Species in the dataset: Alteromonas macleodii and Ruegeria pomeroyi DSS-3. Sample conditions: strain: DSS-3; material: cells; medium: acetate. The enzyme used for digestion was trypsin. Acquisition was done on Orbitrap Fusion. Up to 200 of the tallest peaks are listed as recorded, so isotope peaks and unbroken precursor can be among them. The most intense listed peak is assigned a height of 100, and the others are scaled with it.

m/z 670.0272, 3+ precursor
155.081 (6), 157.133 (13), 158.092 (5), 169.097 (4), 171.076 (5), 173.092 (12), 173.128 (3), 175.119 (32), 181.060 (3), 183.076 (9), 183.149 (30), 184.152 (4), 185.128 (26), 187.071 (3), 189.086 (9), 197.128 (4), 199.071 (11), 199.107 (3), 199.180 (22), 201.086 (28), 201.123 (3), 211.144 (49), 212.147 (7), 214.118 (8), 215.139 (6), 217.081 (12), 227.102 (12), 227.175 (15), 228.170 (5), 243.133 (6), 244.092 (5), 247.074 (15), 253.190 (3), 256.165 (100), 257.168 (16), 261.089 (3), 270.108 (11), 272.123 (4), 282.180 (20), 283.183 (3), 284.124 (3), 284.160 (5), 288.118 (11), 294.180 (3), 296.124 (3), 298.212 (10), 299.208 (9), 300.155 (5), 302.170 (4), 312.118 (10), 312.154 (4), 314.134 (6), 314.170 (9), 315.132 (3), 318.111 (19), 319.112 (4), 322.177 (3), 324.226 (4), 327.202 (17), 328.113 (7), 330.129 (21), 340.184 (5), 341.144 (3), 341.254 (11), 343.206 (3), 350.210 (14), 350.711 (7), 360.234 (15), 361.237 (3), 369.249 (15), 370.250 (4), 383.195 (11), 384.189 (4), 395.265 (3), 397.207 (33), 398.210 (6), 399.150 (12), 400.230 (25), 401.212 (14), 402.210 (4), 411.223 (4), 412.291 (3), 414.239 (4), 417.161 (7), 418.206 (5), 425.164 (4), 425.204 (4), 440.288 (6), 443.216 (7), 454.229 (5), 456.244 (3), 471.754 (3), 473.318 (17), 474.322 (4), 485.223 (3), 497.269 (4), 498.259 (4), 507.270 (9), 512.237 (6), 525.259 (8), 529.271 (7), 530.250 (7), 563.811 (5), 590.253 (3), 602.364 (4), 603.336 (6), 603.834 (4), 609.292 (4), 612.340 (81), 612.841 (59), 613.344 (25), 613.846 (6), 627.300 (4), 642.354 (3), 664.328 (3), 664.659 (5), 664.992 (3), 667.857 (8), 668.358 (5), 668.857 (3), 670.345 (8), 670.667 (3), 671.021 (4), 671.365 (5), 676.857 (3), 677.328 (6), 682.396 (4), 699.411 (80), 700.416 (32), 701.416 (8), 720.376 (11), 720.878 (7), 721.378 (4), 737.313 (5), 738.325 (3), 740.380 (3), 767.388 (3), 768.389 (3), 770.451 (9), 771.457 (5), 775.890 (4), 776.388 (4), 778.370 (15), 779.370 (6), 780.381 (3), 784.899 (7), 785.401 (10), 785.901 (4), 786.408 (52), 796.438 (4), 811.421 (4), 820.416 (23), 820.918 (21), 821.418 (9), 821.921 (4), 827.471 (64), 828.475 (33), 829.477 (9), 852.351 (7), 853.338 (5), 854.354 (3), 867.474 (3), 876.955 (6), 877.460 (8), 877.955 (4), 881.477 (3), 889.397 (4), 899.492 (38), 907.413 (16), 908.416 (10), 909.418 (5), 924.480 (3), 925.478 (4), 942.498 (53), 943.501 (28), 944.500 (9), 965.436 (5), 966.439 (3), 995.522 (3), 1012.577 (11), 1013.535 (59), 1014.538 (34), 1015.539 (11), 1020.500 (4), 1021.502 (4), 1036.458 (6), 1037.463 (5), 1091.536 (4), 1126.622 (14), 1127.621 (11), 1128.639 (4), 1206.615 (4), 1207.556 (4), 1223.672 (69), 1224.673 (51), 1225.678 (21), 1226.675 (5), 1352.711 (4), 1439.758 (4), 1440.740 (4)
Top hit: AALLAESEPLADGAPEIGKR
Estimated confidence: confident
PTMs: none
Elemental formula: C87H146N24O30
Calculated monoisotopic mass: 2007.0637 Da
Error: -1.9 ppm
Bonds covered: 16 of 19
Precursor neutral mass: 2007.060 Da
Assigned peaks: 157.133 = int AL-CO | 158.092 = y1-NH3 | 169.097 = int AP | 173.092 = int AE-CO | 175.119 = y1 | 183.076 = int AE-H2O | 183.149 = int PL-CO | 184.152 = int PL-CO 13C | 185.128 = int AL | 187.071 = int AD | 189.086 = int ES-CO | 199.071 = int ES-H2O | 199.107 = int EP-CO | 199.180 = int LL-CO | 201.086 = int AE | 211.144 = int PL | 212.147 = int PL 13C | 215.139 = int EI-CO | 217.081 = int ES | 227.102 = int EP | 227.175 = int LL | 228.170 = a3 | 243.133 = int EI | 244.092 = int ADG | 256.165 = b3 | 257.168 = b3 13C | 270.108 = int AES-H2O | 282.180 = int PLA | 283.183 = int PLA 13C | 288.118 = int AES | 296.124 = int SEP-H2O | 298.212 = int ALL | 299.208 = int IGK | 300.155 = int LAD | 314.134 = int SEP | 314.170 = int LAE | 322.177 = int EPL-H2O | 340.184 = int EPL | 341.144 = int DGAP | 341.254 = a4 | 343.206 = y3-NH3 | 350.210 = y6^2 | 350.711 = y6^2 13C | 360.234 = y3 | 361.237 = y3 13C | 369.249 = b4 | 370.250 = b4 13C | 397.207 = int PLAD | 398.210 = int PLAD 13C | 411.223 = int EPLA | 412.291 = a5 | 414.239 = y8^2 | 417.161 = int AESE | 440.288 = b5 | 454.229 = int PLADG | 471.754 = y9^2 | 473.318 = y4 | 474.322 = y4 13C | 507.270 = y10^2 | 563.811 = y11^2 | 602.364 = y5 | 603.336 = y12-H2O^2 | 603.834 = y12-H2O^2 13C | 612.340 = y12^2 | 612.841 = y12^2 13C | 613.344 = y12^2 13C2 | 613.846 = y12^2 13C3 | 667.857 = y13-H2O^2 | 668.358 = y13-H2O^2 13C | 668.857 = y13-H2O^2 13C2 | 676.857 = y13^2 | 699.411 = y6 | 700.416 = y6 13C | 701.416 = y6 13C2 | 720.376 = y14^2 | 720.878 = y14^2 13C | 721.378 = y14^2 13C2 | 767.388 = b8-H2O | 770.451 = y7 | 771.457 = y7 13C | 775.890 = y15-H2O^2 | 776.388 = y15-NH3^2 | 784.899 = y15^2 | 785.401 = b8 | 820.416 = y16^2 | 820.918 = y16^2 13C | 821.418 = y16^2 13C2 | 821.921 = y16^2 13C3 | 827.471 = y8 | 828.475 = y8 13C | 829.477 = y8 13C2 | 876.955 = y17^2 | 877.460 = y17^2 13C | 877.955 = y17^2 13C2 | 924.480 = y9-H2O | 925.478 = y9-NH3 | 942.498 = y9 | 943.501 = y9 13C | 944.500 = y9 13C2 | 1013.535 = y10 | 1014.538 = y10 13C | 1015.539 = y10 13C2 | 1126.622 = y11 | 1127.621 = y11 13C | 1223.672 = y12 | 1224.673 = y12 13C | 1225.678 = y12 13C2 | 1226.675 = y12 13C3 | 1352.711 = y13
Probable co-eluting peptide: MDALETFEPER/2 at m/z 669.30, with 247.074 = b2 | 318.111 = b3 | 401.212 = y3 | 677.328 = y5 | 778.370 = y6 | 907.413 = y7 | 1020.500 = y8 | 1091.536 = y9